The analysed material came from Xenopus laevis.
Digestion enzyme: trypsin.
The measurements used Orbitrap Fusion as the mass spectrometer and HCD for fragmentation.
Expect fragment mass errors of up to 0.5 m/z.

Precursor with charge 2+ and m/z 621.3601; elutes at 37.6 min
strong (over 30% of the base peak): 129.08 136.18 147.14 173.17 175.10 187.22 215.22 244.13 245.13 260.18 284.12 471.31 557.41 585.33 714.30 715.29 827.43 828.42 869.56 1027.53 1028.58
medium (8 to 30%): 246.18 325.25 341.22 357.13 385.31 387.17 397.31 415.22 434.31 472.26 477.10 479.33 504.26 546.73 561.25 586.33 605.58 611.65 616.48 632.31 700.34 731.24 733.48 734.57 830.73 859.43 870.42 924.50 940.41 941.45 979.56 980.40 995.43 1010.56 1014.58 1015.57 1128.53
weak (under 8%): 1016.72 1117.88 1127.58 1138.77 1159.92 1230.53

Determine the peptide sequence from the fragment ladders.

Since the precursor at m/z 621.3601 has charge 2+, its neutral mass is 1240.706 Da.

y series, read from the C-terminus, beginning at water plus a proton (19.018):
y1 147.14: +128.12 = K/Q
y2 246.18: +99.04 = V
y4 471.31: +225.13 = a gap consistent with K/Q + P
y5 585.33: +114.02 = N
y6 714.30: +128.97 = E
y7 827.43: +113.13 = L/I
y8 940.41: +112.98 = L/I
y9 1027.53: +87.12 = S
y10 1128.53: +101.00 = T
What is left from the last y ion to MH+: 113.18 = L/I

b ladder, read from the N-terminal end, beginning with a proton (1.007):
b2 215.22: +214.21 = a gap consistent with D + V, or L/I + T
b4 415.22: +200.00 = a gap consistent with A + E, or C + P, or L/I + S, or T + V

So far the sequence reads LTSLLEN<gap 225.13>V(K/Q), with masses in place of the unread parts. Each L may be isoleucine.

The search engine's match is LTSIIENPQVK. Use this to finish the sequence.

PQ weighs 225.111, for the gap of 225.13.
Calculated mass 1240.703 Da; observed 1240.706 Da.

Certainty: near certain, 99%
Ion assignments: 129.08 y1-H2O, 147.14 y1, 187.22 a2, 215.22 b2, 246.18 y2, 284.12 b3-H2O, 387.17 a4, 397.31 b4-H2O, 415.22 b4, 471.31 y4, 472.26 y4 isotope, 585.33 y5, 586.33 y5 isotope, 714.30 y6, 715.29 y6 isotope, 827.43 y7, 828.42 y7 isotope, 940.41 y8, 979.56 b9-NH3, 1010.56 y9-NH3, 1027.53 y9, 1128.53 y10